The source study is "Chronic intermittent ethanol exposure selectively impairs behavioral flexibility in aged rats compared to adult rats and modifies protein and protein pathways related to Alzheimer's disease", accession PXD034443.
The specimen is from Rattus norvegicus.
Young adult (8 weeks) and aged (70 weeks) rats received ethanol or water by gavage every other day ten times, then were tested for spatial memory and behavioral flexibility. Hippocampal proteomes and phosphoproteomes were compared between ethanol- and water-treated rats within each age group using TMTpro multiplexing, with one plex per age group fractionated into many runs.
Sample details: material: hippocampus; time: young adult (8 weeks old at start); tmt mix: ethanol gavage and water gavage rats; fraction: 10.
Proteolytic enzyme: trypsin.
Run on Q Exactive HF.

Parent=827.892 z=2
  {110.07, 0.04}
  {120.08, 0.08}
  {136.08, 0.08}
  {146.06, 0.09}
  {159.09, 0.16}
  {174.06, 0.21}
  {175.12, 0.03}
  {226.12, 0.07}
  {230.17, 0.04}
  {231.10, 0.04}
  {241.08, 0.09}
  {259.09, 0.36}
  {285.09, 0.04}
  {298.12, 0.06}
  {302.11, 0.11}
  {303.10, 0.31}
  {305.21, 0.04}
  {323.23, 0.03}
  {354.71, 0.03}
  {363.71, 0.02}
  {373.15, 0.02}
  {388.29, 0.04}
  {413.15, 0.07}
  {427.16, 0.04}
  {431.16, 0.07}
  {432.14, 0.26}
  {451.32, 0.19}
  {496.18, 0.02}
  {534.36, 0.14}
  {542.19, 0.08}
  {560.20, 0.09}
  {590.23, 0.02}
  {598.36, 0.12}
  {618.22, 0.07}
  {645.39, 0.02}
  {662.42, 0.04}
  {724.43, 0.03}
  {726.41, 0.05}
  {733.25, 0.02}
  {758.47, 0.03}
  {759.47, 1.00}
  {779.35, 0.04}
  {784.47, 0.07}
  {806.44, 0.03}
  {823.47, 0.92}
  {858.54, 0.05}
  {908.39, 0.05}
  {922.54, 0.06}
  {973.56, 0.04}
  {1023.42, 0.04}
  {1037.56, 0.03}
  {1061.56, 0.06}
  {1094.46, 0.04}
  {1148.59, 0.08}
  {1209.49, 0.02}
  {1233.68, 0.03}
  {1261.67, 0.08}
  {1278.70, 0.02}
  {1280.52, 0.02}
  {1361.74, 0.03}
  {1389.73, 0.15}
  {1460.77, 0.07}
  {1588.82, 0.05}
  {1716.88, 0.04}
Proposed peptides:
1. (+42.01)-MEEWDVPQM(+15.99)K(+304.21) (very high)
Matched intensity: 75%
Bond coverage: 9 of 9
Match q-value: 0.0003
Fragment annotation:
  {110.07, 0.04} ?
  {120.08, 0.08} ?
  {136.08, 0.08} ?
  {146.06, 0.09} a_1
  {159.09, 0.16} immonium W
  {174.06, 0.21} b_1
  {175.12, 0.03} ?
  {226.12, 0.07} int(PQ)
  {230.17, 0.04} ?
  {231.10, 0.04} int(EE-CO)
  {241.08, 0.09} int(EE-H2O)
  {259.09, 0.36} int(EE)
  {285.09, 0.04} b_2-H2O
  {298.12, 0.06} ?
  {302.11, 0.11} int(WD)
  {303.10, 0.31} b_2
  {305.21, 0.04} cleaved tag
  {323.23, 0.03} ?
  {354.71, 0.03} ?
  {363.71, 0.02} ?
  {373.15, 0.02} int(PQM(+15.99))
  {388.29, 0.04} ?
  {413.15, 0.07} int(EWD-H2O)
  {427.16, 0.04} ?
  {431.16, 0.07} int(EWD)
  {432.14, 0.26} b_3
  {451.32, 0.19} y_1
  {496.18, 0.02} ?
  {534.36, 0.14} y_2-CH4SO
  {542.19, 0.08} ?
  {560.20, 0.09} int(EEWD)
  {590.23, 0.02} a_4
  {598.36, 0.12} y_2
  {618.22, 0.07} b_4
  {645.39, 0.02} ?
  {662.42, 0.04} y_3-CH4SO
  {724.43, 0.03} ?
  {726.41, 0.05} y_3
  {733.25, 0.02} b_5
  {758.47, 0.03} ?
  {759.47, 1.00} y_4-CH4SO
  {779.35, 0.04} ?
  {784.47, 0.07} ?
  {806.44, 0.03} y_4-NH3
  {823.47, 0.92} y_4
  {858.54, 0.05} y_5-CH4SO
  {908.39, 0.05} ?
  {922.54, 0.06} y_5
  {973.56, 0.04} y_6-CH4SO
  {1023.42, 0.04} ?
  {1037.56, 0.03} y_6
  {1061.56, 0.06} ?
  {1094.46, 0.04} ?
  {1148.59, 0.08} ?
  {1209.49, 0.02} ?
  {1233.68, 0.03} ?
  {1261.67, 0.08} ?
  {1278.70, 0.02} ?
  {1280.52, 0.02} ?
  {1361.74, 0.03} ?
  {1389.73, 0.15} ?
  {1460.77, 0.07} ?
  {1588.82, 0.05} ?
  {1716.88, 0.04} ?